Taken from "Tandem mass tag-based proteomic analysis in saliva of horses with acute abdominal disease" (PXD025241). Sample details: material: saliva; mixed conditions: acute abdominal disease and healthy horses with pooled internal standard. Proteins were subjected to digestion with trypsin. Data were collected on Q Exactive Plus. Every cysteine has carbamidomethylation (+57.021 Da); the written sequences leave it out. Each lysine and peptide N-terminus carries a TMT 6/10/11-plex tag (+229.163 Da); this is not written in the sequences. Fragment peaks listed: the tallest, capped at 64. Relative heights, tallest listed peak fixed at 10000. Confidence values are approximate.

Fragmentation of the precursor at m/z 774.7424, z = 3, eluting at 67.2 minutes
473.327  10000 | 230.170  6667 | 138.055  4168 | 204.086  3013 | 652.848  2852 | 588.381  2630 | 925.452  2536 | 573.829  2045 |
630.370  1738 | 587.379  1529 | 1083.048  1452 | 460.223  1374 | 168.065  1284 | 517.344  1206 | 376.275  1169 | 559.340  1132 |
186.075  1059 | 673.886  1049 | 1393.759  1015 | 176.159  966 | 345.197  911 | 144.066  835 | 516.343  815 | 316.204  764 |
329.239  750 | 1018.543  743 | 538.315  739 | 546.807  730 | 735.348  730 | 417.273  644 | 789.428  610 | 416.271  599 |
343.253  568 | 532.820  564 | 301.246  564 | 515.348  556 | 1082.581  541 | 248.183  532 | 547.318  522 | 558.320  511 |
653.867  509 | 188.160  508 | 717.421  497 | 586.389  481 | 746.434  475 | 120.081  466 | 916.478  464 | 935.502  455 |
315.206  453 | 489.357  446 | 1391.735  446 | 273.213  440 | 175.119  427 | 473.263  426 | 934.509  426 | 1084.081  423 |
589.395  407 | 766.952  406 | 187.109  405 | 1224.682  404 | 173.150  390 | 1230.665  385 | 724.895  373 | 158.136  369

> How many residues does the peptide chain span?
Number of residues: 15.

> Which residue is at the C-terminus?
It is lysine (K).

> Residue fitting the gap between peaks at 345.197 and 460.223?
For a gap of 115.026, the match is aspartate (D), with residue mass 115.027.

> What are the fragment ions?
mz,ion
120.081,F immonium
230.170,whole tag
345.197,b1
376.275,y1
460.223,b2
473.327,y2
546.807,b5²⁺
652.848,b7²⁺
735.348,b4
746.434,y5
925.452,b13²⁺
1018.543,y8

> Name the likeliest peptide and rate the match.
#1 DDFQKPDGSQASDPK (very strong, 99%)

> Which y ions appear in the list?
y1, y2, y5 and y8.